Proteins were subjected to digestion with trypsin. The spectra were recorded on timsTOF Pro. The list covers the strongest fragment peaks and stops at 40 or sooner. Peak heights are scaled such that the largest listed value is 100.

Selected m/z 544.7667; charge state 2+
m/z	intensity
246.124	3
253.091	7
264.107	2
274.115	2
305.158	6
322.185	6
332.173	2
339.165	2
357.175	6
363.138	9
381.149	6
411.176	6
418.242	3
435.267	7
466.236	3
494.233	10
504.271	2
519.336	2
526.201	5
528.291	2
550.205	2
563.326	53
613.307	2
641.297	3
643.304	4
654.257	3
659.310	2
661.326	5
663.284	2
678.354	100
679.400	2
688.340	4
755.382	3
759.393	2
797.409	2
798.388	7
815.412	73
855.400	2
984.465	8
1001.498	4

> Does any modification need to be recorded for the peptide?
None to report.

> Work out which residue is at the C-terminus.
Arginine [R].

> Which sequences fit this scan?
SWHDQLFR
Confidence in the match: 99%

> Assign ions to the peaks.
322.185	y2
435.267	y3
563.326	y4
678.354	y5
815.412	y6
1001.498	y7
274.115	b2
411.176	b3
526.201	b4
654.257	b5
305.158	y2-17
418.242	y3-17
661.326	y5-17
797.409	y6-18
798.388	y6-17
984.465	y7-17
246.124	a2
253.091	int. HD
357.175	int. DQL
381.149	int. HDQ
494.233	int. HDQL

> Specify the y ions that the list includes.
y2, y3, y4, y5, y6 and y7.

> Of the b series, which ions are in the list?
b2, b3, b4 and b5.

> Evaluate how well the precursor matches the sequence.
The mass error is -1.0 ppm, as the calculated m/z is 544.7672.